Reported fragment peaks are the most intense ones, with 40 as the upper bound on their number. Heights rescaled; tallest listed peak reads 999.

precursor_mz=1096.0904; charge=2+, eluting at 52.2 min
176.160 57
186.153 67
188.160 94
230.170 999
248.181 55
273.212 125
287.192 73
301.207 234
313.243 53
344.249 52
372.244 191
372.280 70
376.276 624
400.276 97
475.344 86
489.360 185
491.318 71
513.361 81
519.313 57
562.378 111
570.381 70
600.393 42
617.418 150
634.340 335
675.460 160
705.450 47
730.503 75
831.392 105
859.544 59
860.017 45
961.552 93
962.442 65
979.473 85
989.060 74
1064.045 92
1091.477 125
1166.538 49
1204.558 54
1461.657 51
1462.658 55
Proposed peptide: [+229.1629]-DEEK[+100.0160]MELQEIQLK[+229.1629] (low); alternatively [+229.1629]-DEEK[+100.0160]MEIQEIQLK[+229.1629] (low)
Annotated peaks, assuming the first: y1 at 376.276, y2 at 489.360, y3 at 617.418, y4 at 730.503, y5 at 859.544, b4 at 831.392, b5 at 962.442, b6 at 1091.477, b7 at 1204.558, b9 at 1461.657, y3-NH3 at 600.393, intact tag at 230.170, b9 isotope at 1462.658

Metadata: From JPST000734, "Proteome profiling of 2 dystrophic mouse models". This one is from Mus musculus. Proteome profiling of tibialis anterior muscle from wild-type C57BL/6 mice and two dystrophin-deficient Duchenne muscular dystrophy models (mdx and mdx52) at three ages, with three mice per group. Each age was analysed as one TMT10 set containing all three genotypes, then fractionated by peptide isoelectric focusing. Conditions of this sample: strain: C57BL/6 background; material: tibialis anterior muscle; health: mixed: healthy and Duchenne muscular dystrophy models; multiplexed genotypes: wild type, mdx, mdx52 (3 mice each); fraction: IEF fraction 07. Digestion protease: trypsin. Mass spectrometer: Q Exactive. Fragmentation method: HCD.